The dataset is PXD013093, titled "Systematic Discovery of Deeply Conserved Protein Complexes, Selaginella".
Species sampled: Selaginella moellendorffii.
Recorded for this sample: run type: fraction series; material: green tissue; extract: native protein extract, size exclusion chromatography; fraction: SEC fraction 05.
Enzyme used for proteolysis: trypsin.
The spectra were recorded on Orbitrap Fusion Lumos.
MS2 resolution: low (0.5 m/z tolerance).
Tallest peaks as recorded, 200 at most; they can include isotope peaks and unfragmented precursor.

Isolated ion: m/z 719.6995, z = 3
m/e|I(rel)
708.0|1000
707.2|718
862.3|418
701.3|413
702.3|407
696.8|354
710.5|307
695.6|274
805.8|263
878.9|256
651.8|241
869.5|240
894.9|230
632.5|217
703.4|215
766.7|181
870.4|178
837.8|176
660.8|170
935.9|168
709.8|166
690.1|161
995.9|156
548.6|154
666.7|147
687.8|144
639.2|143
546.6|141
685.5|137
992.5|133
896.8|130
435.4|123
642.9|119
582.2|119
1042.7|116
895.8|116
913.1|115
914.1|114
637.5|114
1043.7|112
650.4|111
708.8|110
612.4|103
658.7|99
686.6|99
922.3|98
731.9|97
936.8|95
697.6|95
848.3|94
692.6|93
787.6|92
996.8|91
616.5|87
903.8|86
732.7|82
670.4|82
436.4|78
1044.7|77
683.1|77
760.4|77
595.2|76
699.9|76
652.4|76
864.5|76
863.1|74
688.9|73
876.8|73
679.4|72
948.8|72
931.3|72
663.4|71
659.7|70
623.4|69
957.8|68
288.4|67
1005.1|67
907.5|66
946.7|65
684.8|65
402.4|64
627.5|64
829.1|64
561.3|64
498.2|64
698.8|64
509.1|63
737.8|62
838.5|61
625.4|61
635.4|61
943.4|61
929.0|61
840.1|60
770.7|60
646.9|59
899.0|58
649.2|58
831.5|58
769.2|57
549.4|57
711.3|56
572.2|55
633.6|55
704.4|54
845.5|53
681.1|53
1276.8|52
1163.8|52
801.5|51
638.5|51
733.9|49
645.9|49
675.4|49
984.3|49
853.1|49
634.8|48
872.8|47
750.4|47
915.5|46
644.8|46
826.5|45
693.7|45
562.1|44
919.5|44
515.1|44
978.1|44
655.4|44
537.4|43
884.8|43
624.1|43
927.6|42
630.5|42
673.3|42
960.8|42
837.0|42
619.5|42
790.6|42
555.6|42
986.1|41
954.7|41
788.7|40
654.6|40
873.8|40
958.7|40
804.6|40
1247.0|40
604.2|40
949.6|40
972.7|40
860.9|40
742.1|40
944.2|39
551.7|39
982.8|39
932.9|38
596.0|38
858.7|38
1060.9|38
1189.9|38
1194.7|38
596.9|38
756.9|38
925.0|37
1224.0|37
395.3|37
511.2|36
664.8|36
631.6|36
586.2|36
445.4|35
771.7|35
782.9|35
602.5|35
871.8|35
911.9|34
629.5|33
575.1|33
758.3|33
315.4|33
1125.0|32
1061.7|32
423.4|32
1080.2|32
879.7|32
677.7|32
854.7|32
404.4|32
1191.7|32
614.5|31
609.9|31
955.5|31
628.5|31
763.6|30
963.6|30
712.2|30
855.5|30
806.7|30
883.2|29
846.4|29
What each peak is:
* 315.4 = b4
* 402.4 = b5
* 435.4 = y3
* 546.6 = b12^2
* 548.6 = y4
* 549.4 = y4+i
* 582.2 = b13^2
* 632.5 = b14^2
* 685.5 = b8-18
* 687.8 = b16-18^2
* 692.6 = y13^2
* 695.6 = y5
* 696.8 = b16^2
* 731.9 = b17^2
* 766.7 = y6
* 805.8 = b18^2
* 837.8 = y7
* 862.3 = b19^2
* 878.9 = y17^2
* 894.9 = y8
* 895.8 = y8+i
* 922.3 = y18^2
* 935.9 = b20^2
* 992.5 = b21^2 or b11
* 995.9 = y9
* 996.8 = y9+i
Proposed peptides: {"AATASPGM(+15.99)AAM(+15.99)VATGAAFLFLR": "99%"}
Modifications: oxidation on M8 and oxidation on M11
Mass error: +0.4 ppm
Explained intensity: 24%
Observed mass: 2156.077 Da
Order not fixed by the main ion series: A1-A4, P6-A9, A10-V12, L21-R22